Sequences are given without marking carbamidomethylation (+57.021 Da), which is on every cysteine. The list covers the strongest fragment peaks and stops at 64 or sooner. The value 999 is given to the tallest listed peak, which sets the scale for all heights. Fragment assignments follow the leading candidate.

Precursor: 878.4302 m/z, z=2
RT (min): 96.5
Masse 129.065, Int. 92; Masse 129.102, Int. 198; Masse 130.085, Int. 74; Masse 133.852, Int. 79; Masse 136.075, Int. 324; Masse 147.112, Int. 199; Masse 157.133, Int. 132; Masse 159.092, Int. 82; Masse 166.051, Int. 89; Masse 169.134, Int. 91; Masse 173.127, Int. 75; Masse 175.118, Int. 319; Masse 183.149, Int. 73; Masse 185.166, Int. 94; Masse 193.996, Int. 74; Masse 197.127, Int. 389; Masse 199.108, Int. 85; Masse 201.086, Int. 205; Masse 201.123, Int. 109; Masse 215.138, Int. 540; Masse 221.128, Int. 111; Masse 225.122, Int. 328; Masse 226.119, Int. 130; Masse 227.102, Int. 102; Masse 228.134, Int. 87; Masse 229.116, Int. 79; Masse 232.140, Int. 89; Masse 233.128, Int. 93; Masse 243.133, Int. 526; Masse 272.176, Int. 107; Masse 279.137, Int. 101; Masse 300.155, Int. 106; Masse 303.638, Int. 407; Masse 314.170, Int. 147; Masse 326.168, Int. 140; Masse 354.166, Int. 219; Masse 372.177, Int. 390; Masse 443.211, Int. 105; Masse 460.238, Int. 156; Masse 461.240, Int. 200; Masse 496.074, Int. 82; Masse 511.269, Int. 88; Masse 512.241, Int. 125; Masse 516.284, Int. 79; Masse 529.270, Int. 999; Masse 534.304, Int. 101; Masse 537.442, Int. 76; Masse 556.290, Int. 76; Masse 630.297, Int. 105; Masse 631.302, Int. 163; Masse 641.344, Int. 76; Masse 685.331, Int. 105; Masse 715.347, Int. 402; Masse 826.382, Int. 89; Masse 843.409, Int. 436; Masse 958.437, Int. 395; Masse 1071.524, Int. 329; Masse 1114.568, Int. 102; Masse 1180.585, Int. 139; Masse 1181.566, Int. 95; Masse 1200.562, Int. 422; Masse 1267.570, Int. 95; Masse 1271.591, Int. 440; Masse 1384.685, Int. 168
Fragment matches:
m/z 175.12: y1 +R
m/z 529.27: y4 +PQE
m/z 715.35: y5 +W
m/z 843.41: y6 +Q
m/z 958.44: y7 +D
m/z 1071.52: y8 +L
m/z 1200.56: y9 +E
m/z 1271.59: y10 +A
m/z 1384.69: y11 +L
m/z 243.13: b2 +EL
m/z 372.18: b3 +E
m/z 556.29: b5 +LA
m/z 685.33: b6 +E
m/z 511.27: y4-H2O
m/z 512.24: y4-NH3
m/z 826.38: y6-NH3
m/z 225.12: b2-H2O
m/z 354.17: b3-H2O
m/z 215.14: a2
m/z 201.09: internal AE
m/z 201.12: internal LD-CO
m/z 226.12: internal PQ
m/z 229.12: internal LD
m/z 314.17: internal ELA
m/z 443.21: internal ELAE
m/z 159.09: immonium W
Candidates: {"ELELAELDQWPQER": "99%"}
Monoisotopic mass: 1754.8475 Da; Bonds covered: 10 of 13; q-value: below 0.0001; Protein: Piezo-type mechanosensitive ion channel component 1 (PIEZO1, Q92508); Protein positions: 352-365; Organism: Homo sapiens; Neutral mass: 1754.846 Da

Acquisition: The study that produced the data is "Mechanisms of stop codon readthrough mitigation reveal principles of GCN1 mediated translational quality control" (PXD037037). Species in the dataset: Caenorhabditis elegans and Homo sapiens. Cleavage enzyme: trypsin. MS instrument: Q Exactive HF | fragmentation: HCD.